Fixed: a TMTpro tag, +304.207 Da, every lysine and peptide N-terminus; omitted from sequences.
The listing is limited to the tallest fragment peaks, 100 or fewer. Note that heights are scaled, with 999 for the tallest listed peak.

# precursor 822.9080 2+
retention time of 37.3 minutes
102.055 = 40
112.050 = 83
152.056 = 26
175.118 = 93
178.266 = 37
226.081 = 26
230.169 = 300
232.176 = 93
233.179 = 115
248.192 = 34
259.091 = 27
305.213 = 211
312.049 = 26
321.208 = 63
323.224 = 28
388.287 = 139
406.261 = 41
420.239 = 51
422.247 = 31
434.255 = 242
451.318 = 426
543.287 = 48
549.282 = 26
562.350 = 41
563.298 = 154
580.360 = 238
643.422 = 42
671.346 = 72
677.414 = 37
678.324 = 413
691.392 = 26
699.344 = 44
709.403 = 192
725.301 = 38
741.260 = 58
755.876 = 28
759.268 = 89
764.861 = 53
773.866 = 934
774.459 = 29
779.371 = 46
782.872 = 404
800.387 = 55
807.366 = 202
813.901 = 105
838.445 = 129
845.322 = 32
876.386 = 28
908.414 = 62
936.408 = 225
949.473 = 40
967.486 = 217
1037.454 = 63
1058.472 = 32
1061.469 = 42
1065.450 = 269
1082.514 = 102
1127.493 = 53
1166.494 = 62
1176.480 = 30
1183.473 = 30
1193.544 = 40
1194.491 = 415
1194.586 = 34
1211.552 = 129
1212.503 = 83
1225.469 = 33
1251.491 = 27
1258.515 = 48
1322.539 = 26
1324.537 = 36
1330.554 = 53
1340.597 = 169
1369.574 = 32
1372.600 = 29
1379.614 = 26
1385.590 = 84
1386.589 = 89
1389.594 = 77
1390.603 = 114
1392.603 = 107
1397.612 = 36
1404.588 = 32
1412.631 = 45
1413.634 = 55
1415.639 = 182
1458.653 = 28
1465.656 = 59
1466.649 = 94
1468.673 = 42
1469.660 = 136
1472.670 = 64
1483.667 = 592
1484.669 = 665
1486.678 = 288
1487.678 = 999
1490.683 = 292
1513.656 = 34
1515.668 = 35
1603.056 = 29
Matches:
#1 EEDEEEEK (strong, 90%)
Error: -0.5 ppm | Share of listed intensity explained: 34% | Neutral mass: 1643.801 Da | Residues whose order the peaks leave open: none
Explained peaks: y1 +K = 451.318 | y2 +E = 580.360 | y3 +E = 709.403 | y4 +E = 838.445 | y5 +E = 967.486 | y6 +D = 1082.514 | y7 +E = 1211.552 | b1 +E = 434.255 | b2 +E = 563.298 | b3 +D = 678.324 | b4 +E = 807.366 | b5 +E = 936.408 | b6 +E = 1065.450 | b7 +E = 1194.491 | y2-H2O = 562.350 | y3-H2O = 691.392 | y5-H2O = 949.473 | y7-H2O = 1193.544 | b7-H2O = 1176.480 | a1 = 406.261 | a4 = 779.371 | a5 = 908.414 | a6 = 1037.454 | a7 = 1166.494 | parent-H2O^2+ = 813.901 | imm(E) = 102.055 | cleaved tag = 305.213

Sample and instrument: Sample conditions: fraction: 1. Enzyme used for proteolysis: trypsin. Fragmented using HCD.